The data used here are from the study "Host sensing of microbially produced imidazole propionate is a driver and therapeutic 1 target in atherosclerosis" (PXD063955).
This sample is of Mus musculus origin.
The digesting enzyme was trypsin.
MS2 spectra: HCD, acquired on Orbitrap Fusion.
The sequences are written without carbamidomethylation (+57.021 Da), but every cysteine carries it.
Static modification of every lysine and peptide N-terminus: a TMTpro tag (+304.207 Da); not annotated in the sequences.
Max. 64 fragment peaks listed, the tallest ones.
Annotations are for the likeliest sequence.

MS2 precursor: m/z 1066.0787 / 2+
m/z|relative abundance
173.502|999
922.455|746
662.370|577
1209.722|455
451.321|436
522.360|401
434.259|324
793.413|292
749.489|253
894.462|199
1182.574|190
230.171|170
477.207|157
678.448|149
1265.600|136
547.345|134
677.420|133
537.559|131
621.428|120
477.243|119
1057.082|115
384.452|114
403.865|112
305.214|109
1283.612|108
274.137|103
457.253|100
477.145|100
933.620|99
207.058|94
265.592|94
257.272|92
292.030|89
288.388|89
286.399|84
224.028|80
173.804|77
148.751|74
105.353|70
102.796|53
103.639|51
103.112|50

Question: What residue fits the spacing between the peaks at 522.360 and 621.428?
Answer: The step is 99.068; valine (V) has residue mass 99.068 and matches it.

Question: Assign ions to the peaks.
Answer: 451.321 y1 +K; 522.360 y2 +A; 621.428 y3 +V; 678.448 y4 +G; 749.489 y5 +A; 1209.722 y9; 434.259 b1 +E; 547.345 b2 +L; 662.370 b3 +D; 793.413 b4 +M; 922.455 b5 +E; 1182.574 b7 +PY; 1283.612 b8 +T; 1265.600 b8-H2O; 894.462 a5; 1057.082 parent-H2O++; 305.214 intact tag

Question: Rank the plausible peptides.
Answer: ELDMEPYTVAGVAK (prob. 0.99)

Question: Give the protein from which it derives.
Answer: Ubiquitin carboxyl-terminal hydrolase 9X (Usp9x, P70398), residues 1821 to 1834.

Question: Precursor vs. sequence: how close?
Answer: The calculated m/z is 1066.0837, so the error is -4.7 ppm.

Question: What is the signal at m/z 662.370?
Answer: Ion: b3. m/z: 662.370. Corresponds to the first 3 residues (ELD), charge 1+.

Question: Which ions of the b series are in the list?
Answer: b1, b2, b3, b4, b5, b7 and b8.